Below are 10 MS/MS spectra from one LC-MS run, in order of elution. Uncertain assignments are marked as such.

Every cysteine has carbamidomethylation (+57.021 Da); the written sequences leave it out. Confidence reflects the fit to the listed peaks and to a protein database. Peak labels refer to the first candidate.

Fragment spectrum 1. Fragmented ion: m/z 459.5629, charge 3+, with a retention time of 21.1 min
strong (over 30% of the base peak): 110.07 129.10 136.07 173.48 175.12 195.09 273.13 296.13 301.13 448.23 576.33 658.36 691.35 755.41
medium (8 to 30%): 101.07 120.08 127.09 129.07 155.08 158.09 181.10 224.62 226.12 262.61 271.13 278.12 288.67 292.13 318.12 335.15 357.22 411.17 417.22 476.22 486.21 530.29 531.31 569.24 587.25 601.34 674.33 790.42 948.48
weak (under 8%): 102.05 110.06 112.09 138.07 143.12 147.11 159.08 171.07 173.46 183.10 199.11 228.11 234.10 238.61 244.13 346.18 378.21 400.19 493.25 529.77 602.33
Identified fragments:
mz,ion
175.12,y1 +R
335.15,y2 +C
448.23,y3 +L
224.62,y3 2+
576.33,y4 +K
288.67,y4 2+
691.35,y5 +D
346.18,y5 2+
790.42,y6 +V
948.48,y8 +GT
301.13,b2 +HY
486.21,b4 +QG
587.25,b5 +T
158.09,y1-NH3
318.12,y2-NH3
674.33,y5-NH3
529.77,y9-H2O 2+
411.17,b3-H2O
569.24,b5-H2O
273.13,a2
159.08,GT internal
244.13,DK internal
292.13,YQ internal
101.07,immonium Q
110.07,immonium H
112.09,immonium R-NH3
136.07,immonium Y
Proposed peptides:
#1 HYQGTVDKLCR, probability 0.99
Modifications: only the fixed ones
Protein match: Syntaxin-binding protein 1 (STXBP1, P61764)
Apparently also in the isolation window: GHTPTQPGALNQR (3+, m/z 459.57): b2 195.09, b3 296.13, y3 417.22, y5 601.34, y6 658.36, y7 755.41

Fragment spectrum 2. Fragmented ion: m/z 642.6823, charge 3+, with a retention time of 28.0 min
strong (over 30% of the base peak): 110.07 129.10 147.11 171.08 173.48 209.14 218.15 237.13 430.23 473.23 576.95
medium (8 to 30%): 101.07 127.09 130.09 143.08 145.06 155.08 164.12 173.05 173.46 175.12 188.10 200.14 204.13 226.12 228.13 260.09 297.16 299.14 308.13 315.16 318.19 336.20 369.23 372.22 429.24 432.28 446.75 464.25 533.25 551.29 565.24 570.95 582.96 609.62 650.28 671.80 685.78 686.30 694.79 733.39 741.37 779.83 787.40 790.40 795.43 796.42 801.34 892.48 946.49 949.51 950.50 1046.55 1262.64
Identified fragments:
mz,ion
147.11,y1 +K
218.15,y2 +A
432.28,y4 +TI
1262.64,y11
237.13,b2 +HV
336.20,b3 +V
464.25,b4 +Q
551.29,b5 +S
129.10,y1-H2O
130.09,y1-NH3
200.14,y2-H2O
787.40,y14-NH3 2+
318.19,b3-H2O
733.39,b7-H2O
209.14,a2
297.16,VQS-H2O internal
315.16,VQS internal
430.23,ISTQ internal
101.07,immonium Q
110.07,immonium H
Proposed peptides:
#1 HVVQSISTQQEKETIAK, probability 0.99
Modifications: none
Protein match: ATP synthase peripheral stalk subunit b, mitochondrial (ATP5PB, P24539)

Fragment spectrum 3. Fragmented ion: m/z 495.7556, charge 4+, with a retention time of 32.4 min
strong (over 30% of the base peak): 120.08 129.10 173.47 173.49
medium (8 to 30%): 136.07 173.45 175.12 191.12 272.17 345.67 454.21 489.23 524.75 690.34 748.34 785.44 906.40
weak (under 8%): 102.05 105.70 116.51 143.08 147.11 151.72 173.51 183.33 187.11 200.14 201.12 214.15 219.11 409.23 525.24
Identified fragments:
mz,ion
175.12,y1 +R
272.17,y2 +P
409.23,y3 +H
690.34,y6 +GHS
345.67,y6 2+
906.40,y8 +SE
489.23,y9 2+ +A
524.75,y10 2+ +A
785.44,b9
102.05,immonium E
120.08,immonium F
Proposed peptides:
#1 ATAKATVAAFAASEGHSHPR, probability 0.90
Modifications: none

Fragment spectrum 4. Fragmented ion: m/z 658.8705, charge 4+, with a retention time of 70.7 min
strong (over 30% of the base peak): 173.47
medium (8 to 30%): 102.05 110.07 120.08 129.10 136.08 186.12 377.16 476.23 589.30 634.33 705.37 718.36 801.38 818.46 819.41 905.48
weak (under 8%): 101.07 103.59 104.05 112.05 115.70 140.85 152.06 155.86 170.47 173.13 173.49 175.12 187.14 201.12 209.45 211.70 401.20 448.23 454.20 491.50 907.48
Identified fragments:
mz,ion
175.12,y1 +R
634.33,y5
705.37,y6 +A
818.46,y7 +L
905.48,y8 +S
377.16,b3 +[Gln->pyro-Glu]-QQH
476.23,b4 +V
589.30,b5 +I
718.36,b6 +E
819.41,b7 +T
801.38,b7-H2O
401.20,b7-H2O 2+
448.23,a4
101.07,immonium Q
102.05,immonium E
104.05,immonium M
110.07,immonium H
Proposed peptides:
#1 [Gln->pyro-Glu]-QQHVIETLIGKKQQISLATQMVR, probability 0.90
Modifications: cyclisation to pyroglutamate on the N-terminus
Protein match: T-complex protein 1 subunit epsilon (CCT5, P48643)

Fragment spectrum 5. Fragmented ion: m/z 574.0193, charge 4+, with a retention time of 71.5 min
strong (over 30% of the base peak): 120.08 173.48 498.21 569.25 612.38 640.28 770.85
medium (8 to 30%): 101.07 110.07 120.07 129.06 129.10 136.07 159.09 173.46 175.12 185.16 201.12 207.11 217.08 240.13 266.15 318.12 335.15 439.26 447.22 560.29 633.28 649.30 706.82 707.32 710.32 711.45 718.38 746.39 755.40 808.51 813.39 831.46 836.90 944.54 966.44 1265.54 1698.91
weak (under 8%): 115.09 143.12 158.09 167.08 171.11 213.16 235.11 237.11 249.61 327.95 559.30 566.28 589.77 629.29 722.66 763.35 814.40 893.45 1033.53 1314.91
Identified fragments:
mz,ion
175.12,y1 +R
335.15,y2 +C
498.21,y3 +Y
249.61,y3 2+
569.25,y4 +A
640.28,y5 +A
836.90,y13 2+
129.06,b2 +GA
770.85,b13 2+
158.09,y1-NH3
318.12,y2-NH3
101.07,a2
207.11,FS-CO internal
217.08,SE internal
235.11,FS internal
120.08,immonium F
136.07,immonium Y
Proposed peptides:
#1 GAFSEEYKRLDEDLAAYCR, probability 0.90
Modifications: only the fixed ones
Protein match: 2',3'-cyclic-nucleotide 3'-phosphodiesterase (CNP, P09543)

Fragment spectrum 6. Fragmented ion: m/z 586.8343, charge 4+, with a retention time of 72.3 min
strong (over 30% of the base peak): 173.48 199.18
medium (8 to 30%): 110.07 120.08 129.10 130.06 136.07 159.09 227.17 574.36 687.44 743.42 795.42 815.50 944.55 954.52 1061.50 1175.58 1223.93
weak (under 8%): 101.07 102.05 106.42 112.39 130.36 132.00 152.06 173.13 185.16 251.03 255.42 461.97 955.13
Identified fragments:
mz,ion
574.36,y5
687.44,y6 +L
815.50,y7 +Q
944.55,y8 +E
227.17,b2 +II
129.10,y1-H2O
199.18,a2
101.07,immonium Q
102.05,immonium E
136.07,immonium Y
159.09,immonium W
Proposed peptides:
#1 IIYIREQWANLEQLSAIRK, probability 0.90
Modifications: none
Protein match: Spectrin beta chain, non-erythrocytic 1 (SPTBN1, Q01082)

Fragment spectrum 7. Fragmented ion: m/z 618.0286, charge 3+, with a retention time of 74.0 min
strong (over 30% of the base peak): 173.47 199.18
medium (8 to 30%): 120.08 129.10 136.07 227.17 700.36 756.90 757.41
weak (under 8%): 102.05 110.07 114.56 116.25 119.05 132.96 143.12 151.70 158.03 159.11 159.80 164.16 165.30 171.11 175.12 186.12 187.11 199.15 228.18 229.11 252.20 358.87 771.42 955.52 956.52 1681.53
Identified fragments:
mz,ion
175.12,y1 +R
955.52,y8
700.36,y13 2+
756.90,y14 2+ +I
227.17,b2 +IL
757.41,b15-NH3 2+
199.18,a2
120.08,immonium F
956.52,y8 isotope
Proposed peptides:
#1 ILIIGNSSVGKTSFLFR, probability 0.50
#2 LLIIGNSSVGKTSFLFR, probability 0.20
#3 LLLIGNSSVGKTSFLFR, probability 0.20

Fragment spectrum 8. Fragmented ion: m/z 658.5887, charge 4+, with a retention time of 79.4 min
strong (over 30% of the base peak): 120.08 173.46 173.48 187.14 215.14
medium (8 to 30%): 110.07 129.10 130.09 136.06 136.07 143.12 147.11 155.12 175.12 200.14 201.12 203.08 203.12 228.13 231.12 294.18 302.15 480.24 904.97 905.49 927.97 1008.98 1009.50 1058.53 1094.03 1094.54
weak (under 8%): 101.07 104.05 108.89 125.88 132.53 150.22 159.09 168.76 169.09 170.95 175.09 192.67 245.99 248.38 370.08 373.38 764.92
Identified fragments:
mz,ion
147.11,y1 +K
294.18,y2 +F
480.24,y4 +GE
1008.98,y16 2+
1094.03,y18 2+ +AV
215.14,b2 +TL
129.10,y1-H2O
130.09,y1-NH3
187.14,a2
302.15,VMA internal
104.05,immonium M
110.07,immonium H
120.08,immonium F
136.07,immonium Y
1094.54,y18 2+ isotope
Proposed peptides:
#1 TLVMAVYDFDRFSKHDIIGEFK, probability 0.90
Modifications: none
Protein match: Synaptotagmin-1 (SYT1, P21579)

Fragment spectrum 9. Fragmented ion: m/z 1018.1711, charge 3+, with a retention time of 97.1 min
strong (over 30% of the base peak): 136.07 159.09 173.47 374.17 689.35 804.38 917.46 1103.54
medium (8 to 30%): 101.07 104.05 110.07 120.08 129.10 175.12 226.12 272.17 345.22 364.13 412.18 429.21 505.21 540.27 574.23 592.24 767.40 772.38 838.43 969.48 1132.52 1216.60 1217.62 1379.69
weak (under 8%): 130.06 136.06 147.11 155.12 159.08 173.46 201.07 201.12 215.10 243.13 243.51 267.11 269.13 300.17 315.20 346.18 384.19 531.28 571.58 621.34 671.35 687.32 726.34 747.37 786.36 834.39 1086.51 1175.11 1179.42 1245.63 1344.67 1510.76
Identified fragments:
mz,ion
175.12,y1 +R
345.22,y3 +GL
531.28,y5 +GE
689.35,y7 +GT
804.38,y8 +D
917.46,y9 +I
1103.54,y10 +W
1379.69,y12 +YI
374.17,b3 +[Gln->pyro-Glu]-QVY
505.21,b4 +M
592.24,b5 +S
786.36,y8-H2O
1086.51,y10-NH3
574.23,b5-H2O
346.18,a3
201.12,SL internal
226.12,PQ internal
272.17,IW-CO internal
300.17,IW internal
412.18,PQGE internal
429.21,MSLP internal
540.27,PQGEK internal
101.07,immonium Q
104.05,immonium M
136.07,immonium Y
159.09,immonium W
Proposed peptides:
#1 [Gln->pyro-Glu]-QVYMSLPQGEKVQAMYIWIDGTGEGLR, probability 0.90
Modifications: cyclisation to pyroglutamate on the N-terminus
Protein match: Glutamine synthetase (GLUL, P15104)

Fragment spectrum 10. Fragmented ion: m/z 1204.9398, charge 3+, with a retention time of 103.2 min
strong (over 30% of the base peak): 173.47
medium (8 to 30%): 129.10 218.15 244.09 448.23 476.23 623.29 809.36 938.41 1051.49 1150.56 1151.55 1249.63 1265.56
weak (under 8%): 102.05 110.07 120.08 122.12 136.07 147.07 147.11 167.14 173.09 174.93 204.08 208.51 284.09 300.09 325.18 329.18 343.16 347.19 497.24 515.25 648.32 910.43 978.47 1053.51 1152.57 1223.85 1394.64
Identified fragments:
mz,ion
147.11,y1 +K
218.15,y2 +A
347.19,y3 +E
648.32,y6 +TAE
978.47,y10
1394.64,y14
476.23,b4
623.29,b5 +F
809.36,b6 +W
938.41,b7 +E
1051.49,b8 +I
1150.56,b9 +V
1249.63,b10 +V
129.10,y1-H2O
329.18,y3-H2O
448.23,a4
173.09,TA internal
244.09,QD internal
343.16,VQD internal
102.05,immonium E
110.07,immonium H
120.08,immonium F
Proposed peptides:
#1 [Gln->pyro-Glu]-QLNHFWEIVVQDGITLITKEEASGSSVTAEEAK, probability 0.90
Modifications: cyclisation to pyroglutamate on the N-terminus
Protein match: X-ray repair cross-complementing protein 5 (XRCC5, P13010)

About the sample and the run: The biological source of the sample is Homo sapiens. The proteins had been digested by trypsin. Instrument used: Orbitrap Fusion. Fragmentation used: HCD.